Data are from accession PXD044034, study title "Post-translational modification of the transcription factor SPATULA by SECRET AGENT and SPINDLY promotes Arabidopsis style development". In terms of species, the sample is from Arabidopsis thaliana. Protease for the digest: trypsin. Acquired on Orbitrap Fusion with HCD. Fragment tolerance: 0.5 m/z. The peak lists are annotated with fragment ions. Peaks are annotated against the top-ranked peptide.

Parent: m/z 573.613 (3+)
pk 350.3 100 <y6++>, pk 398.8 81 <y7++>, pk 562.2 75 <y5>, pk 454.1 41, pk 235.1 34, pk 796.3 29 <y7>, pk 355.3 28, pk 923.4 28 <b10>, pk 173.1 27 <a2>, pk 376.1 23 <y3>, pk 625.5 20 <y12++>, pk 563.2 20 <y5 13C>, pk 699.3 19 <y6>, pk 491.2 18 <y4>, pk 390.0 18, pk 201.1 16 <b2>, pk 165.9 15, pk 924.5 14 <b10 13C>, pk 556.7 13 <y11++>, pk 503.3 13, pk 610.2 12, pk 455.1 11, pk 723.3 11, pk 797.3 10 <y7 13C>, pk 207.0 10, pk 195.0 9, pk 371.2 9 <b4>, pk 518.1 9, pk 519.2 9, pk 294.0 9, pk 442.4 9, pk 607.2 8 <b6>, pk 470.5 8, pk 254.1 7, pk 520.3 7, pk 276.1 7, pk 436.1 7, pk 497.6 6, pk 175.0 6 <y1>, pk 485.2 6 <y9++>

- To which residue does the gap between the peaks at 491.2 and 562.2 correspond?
  gap=71.0; residue=alanine (A); residue mass=71.0

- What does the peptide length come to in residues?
  Its length is 17 residues.

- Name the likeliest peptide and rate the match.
  SLIGVHGSGDPHADNSR
Confidence in the match: 0.99

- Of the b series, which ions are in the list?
  b2, b4, b6 and b10.